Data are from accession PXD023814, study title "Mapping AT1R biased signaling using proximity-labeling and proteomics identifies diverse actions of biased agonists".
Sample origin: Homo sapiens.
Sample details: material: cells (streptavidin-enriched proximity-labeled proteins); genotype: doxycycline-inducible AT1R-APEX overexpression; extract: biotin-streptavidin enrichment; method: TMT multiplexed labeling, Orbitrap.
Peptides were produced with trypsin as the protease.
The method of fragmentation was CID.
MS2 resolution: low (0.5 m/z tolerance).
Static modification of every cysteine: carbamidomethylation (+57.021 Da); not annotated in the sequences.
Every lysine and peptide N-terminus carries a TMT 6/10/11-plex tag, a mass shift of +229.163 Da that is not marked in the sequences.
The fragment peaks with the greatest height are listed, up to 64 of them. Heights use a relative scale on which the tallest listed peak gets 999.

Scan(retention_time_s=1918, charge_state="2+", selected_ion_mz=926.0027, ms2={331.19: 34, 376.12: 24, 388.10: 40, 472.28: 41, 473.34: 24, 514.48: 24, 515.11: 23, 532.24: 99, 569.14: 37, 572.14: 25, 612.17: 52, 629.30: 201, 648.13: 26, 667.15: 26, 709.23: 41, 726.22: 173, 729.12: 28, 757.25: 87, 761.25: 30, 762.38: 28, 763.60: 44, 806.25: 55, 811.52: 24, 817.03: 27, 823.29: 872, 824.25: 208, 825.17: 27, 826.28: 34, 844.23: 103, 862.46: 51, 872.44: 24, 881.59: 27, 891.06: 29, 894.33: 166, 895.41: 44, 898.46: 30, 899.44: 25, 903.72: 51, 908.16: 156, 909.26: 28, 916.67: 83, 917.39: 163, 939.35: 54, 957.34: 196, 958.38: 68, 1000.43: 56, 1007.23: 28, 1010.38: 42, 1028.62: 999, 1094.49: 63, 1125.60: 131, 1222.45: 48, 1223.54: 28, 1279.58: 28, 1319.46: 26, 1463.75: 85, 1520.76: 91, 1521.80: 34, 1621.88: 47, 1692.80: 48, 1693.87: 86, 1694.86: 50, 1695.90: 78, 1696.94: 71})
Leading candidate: TGPSGQSLAPPPPPYR, firm, 99%
Molecular formula: C81[13C]4H132N21[15N]O24; Calculated mass: 1849.9889 Da; Bond coverage: 9 of 15; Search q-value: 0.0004; From protein: WAS/WASL-interacting protein family member 2 (WIPF2, Q8TF74); Position in protein: 241-256; Neutral mass: 1849.991 Da
Matched peaks: 331.19 b1, 388.10 b2, 515.11 y4-NH3, 532.24 y4, 572.14 b4, 629.30 y5 or b5, 709.23 y6-NH3, 726.22 y6, 757.25 b6, 806.25 y7-NH3, 823.29 y7, 824.25 y7 iso1, 826.28 b7-H2O, 844.23 b7, 894.33 y8, 895.41 y8 iso1, 916.67 precursor-H2O^2, 939.35 b8-H2O, 957.34 b8, 958.38 b8 iso1, 1000.43 a9, 1010.38 b9-H2O, 1028.62 b9, 1094.49 y10, 1125.60 b10, 1279.58 y12, 1319.46 b12, 1463.75 y14, 1520.76 y15, 1521.80 y15 iso1